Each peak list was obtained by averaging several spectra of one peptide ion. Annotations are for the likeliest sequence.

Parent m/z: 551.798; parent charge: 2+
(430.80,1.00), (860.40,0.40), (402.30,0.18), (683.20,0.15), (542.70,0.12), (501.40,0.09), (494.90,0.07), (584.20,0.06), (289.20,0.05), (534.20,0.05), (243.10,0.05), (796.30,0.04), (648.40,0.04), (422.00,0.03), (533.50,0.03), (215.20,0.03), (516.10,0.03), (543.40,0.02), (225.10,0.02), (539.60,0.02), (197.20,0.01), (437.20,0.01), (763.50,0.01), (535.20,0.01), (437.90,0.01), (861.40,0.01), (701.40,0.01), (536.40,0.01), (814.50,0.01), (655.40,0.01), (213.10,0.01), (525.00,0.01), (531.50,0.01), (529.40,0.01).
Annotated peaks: 289.20 -> y2, 402.30 -> y3, 501.40 -> y4, 648.40 -> y5, 860.40 -> y7, 430.80 -> y7^2, 243.10 -> b2, 422.00 -> y7-H2O^2, 225.10 -> b2-H2O, 584.20 -> b5-H2O, 683.20 -> b6-H2O, 796.30 -> b7-H2O, 215.20 -> a2, 542.70 -> prec-H2O^2, 861.40 -> y7 isotope
Sequences that fit:
1. EIPDFVLNR, probability 0.99
Formula: C50H79N13O15
Calculated monoisotopic mass: 1101.5819 Da
Matched intensity: 86%
Cleavages seen: 5 of 8
Protein match: 3-isopropylmalate dehydratase (leu2, O14289)
Residues whose order the peaks leave open: E1-I2, P3-D4, N8-R9

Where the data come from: The specimen is from Schizosaccharomyces pombe. These are CID spectra. Fragment masses are of low resolution, good to about 0.5 m/z.